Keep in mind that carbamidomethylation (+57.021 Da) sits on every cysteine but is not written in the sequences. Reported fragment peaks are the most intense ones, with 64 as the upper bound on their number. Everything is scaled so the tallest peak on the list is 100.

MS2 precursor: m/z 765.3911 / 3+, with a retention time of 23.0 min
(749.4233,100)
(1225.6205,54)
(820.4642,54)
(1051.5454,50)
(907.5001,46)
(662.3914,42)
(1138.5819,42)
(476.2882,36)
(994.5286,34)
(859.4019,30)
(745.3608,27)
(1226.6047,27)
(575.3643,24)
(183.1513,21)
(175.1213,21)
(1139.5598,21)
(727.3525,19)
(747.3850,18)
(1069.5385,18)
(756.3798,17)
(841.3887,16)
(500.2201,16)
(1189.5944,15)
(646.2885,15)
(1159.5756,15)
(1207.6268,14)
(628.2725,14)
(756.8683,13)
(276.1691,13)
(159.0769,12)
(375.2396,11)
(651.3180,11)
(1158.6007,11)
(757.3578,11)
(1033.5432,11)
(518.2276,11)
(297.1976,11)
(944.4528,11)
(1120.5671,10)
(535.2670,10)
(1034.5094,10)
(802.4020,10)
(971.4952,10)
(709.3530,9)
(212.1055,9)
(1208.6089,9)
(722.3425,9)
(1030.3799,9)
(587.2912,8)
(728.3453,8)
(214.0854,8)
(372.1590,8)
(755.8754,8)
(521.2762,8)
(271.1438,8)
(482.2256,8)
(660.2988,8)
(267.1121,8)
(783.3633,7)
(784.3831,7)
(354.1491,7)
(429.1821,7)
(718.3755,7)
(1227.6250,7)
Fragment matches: 175.1213 y1, 276.1691 y2, 375.2396 y3, 476.2882 y4, 575.3643 y5, 662.3914 y6, 749.4233 y7, 820.4642 y8, 907.5001 y9, 994.5286 y10, 1051.5454 y11, 1138.5819 y12, 1225.6205 y13, 718.3755 y15 2+, 159.0769 b2, 518.2276 b7, 646.2885 b8, 745.3608 b9, 859.4019 b11, 1069.5385 b13, 1033.5432 y11-H2O, 1120.5671 y12-H2O, 372.1590 b5-H2O, 429.1821 b6-H2O, 500.2201 b7-H2O, 628.2725 b8-H2O, 727.3525 b9-H2O, 841.3887 b11-H2O, 1139.5598 b14-NH3, 212.1055 internal-GGP
Match: SASGSGAQVGGPISSGSSASSVTVTR (99%)
Monoisotopic mass: 2293.1146 Da
Precursor error: +16.1 ppm
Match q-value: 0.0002
Protein: Prelamin-A/C (LMNA, P02545)
Protein's organism: Homo sapiens

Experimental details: Sample source (organism): Homo sapiens. Human proximal tubular HK-2 cells were exposed to sodium oxalate (with sodium selenite also studied) to investigate oxalate-induced injury and ferroptosis by label-free proteomics. These runs hold untreated HK-2 cells and sodium oxalate-treated cells, three replicates each. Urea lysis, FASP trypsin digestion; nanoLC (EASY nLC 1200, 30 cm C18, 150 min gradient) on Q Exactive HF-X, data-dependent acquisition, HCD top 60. Enzymatic digestion was performed using trypsin. Precursor fragmentation: HCD.